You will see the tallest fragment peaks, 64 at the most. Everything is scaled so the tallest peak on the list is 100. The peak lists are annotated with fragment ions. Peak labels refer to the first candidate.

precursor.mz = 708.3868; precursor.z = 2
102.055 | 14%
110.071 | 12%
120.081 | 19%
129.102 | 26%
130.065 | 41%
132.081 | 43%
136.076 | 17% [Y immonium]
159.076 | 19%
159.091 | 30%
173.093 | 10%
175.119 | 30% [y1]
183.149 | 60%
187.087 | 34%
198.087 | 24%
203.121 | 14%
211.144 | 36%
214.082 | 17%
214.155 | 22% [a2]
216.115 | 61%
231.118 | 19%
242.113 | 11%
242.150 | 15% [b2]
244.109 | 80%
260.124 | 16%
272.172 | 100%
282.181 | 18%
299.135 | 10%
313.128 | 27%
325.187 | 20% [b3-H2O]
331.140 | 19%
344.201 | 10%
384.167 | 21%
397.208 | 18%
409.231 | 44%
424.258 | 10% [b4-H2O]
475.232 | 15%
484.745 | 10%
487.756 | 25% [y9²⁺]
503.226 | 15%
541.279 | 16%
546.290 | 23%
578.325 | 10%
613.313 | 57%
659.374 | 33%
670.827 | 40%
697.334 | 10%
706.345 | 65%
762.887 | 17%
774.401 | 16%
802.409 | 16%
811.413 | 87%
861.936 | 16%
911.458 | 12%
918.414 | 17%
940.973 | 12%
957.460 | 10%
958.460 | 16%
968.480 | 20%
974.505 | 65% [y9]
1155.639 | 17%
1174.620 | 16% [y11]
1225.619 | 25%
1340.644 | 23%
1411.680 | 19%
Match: QITVPPQLGYGSR [toss-up, 40%]
Observed mass: 1414.759 Da

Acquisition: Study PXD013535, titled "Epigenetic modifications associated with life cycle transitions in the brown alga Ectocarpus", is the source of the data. Species: Ectocarpus siliculosus. Protease for the digest: trypsin. For these measurements the instrument was Q Exactive HF-X and fragmentation was done by HCD.